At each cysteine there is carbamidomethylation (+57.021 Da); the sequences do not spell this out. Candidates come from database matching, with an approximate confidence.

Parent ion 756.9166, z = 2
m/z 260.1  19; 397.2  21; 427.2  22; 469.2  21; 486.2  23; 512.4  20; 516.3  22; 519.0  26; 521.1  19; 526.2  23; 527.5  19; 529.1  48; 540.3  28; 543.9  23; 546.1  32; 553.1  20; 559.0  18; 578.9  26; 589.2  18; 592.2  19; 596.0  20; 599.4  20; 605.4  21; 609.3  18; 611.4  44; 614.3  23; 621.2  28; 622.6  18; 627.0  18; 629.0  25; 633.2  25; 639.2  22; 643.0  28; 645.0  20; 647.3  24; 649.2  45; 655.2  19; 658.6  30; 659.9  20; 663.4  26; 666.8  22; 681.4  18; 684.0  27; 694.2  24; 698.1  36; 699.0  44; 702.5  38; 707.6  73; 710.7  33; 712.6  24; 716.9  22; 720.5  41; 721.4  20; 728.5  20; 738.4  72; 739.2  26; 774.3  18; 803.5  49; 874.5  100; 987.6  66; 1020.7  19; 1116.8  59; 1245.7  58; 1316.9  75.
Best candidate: VPAEELATELTALR 0.99
PTMs: none
Chemical formula: C66H113N17O23
Calculated mass: 1511.8195 Da
Precursor mass error: -0.6 ppm
Backbone bonds with an ion: 8 of 13
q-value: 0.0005
Precursor neutral mass: 1511.819 Da
Stretches of unproven order: E9-R14
Explained peaks: 702.5 y6; 803.5 y7; 874.5 y8; 987.6 y9; 1116.8 y10; 559.0 y10^2; 1245.7 y11; 1316.9 y12; 707.6 y13^2; 397.2 b4; 611.4 a6

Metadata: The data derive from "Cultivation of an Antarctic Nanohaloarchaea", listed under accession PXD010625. Experimental condition: run type: fraction series; organism: Candidatus Nanohaloarchaeum antarcticus with Halorubrum lacusprofundi (enrichment co-culture); material: cells (whole cell protein extract); extract: SDS-PAGE gel slice, in-gel trypsin digest; fraction: gel slice 175-315 kDa. Cleaved with trypsin. Note that the instrument was Orbitrap Fusion Lumos. Fragment masses are of low resolution, good to about 0.5 m/z.